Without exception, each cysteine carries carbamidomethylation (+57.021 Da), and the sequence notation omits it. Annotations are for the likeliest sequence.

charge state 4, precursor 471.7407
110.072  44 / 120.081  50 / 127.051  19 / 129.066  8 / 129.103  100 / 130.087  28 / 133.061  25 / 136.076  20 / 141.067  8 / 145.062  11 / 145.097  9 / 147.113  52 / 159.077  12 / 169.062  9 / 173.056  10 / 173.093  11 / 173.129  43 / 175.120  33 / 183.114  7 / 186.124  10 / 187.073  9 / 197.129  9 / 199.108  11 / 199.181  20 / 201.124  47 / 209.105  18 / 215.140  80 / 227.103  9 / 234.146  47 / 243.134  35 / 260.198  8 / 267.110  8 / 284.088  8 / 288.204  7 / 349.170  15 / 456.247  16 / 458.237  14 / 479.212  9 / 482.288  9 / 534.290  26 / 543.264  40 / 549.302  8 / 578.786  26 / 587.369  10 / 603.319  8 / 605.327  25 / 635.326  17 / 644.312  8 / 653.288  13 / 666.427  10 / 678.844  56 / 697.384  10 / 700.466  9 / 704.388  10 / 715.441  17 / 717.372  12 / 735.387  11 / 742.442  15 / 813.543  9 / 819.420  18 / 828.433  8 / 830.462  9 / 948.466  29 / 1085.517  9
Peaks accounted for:
| m/z | ion |
|---|---|
| 147.11 | y1 |
| 234.15 | y2 |
| 349.17 | y3 |
| 534.29 | y5 |
| 605.33 | y6 |
| 704.39 | y7 |
| 819.42 | y8 |
| 948.47 | y9 |
| 1085.52 | y10 |
| 543.26 | y10²⁺ |
| 578.79 | y11²⁺ |
| 635.33 | y12²⁺ |
| 678.84 | y13²⁺ |
| 735.39 | y14²⁺ |
| 243.13 | b2 |
| 129.10 | y1-H2O |
| 130.09 | y1-NH3 |
| 215.14 | a2 |
| 129.07 | int(AG) |
| 145.06 | int(GD-CO) |
| 159.08 | int(EG-CO) |
| 169.06 | int(EG-H2O) |
| 173.06 | int(GD) |
| 173.13 | int(LS-CO) |
| 183.11 | int(LS-H2O) |
| 186.12 | int(GK) |
| 187.07 | int(EG) |
| 201.12 | int(LS) |
| 209.11 | int(AH) |
| 267.11 | int(HE) |
| 110.07 | immonium H |
Proposed peptide: LEGDLSLAHEDVAGKDSK (prob. 99%)
Modified residues: none
Chemical formula: C79H130N22O31
Theoretical neutral mass: 1882.9272 Da
Precursor error: +3.4 ppm
Backbone bonds with an ion: 14 of 17
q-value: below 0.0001
Protein: Protein AHNAK2 (AHNAK2, Q8IVF2)
Observed mass: 1882.934 Da
Stretches of unproven order: L1-E2, G3-D4, G14-K15

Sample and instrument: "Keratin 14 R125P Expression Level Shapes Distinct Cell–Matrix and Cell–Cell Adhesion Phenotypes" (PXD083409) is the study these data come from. The sample derives from Homo sapiens. Sample conditions: material: integrin adhesion complexes from keratinocytes; time: 72 h culture; extract: DTBP-crosslinked integrin adhesion complex isolation, in-gel trypsin digestion. The protease here was trypsin. Data were collected on Q Exactive HF.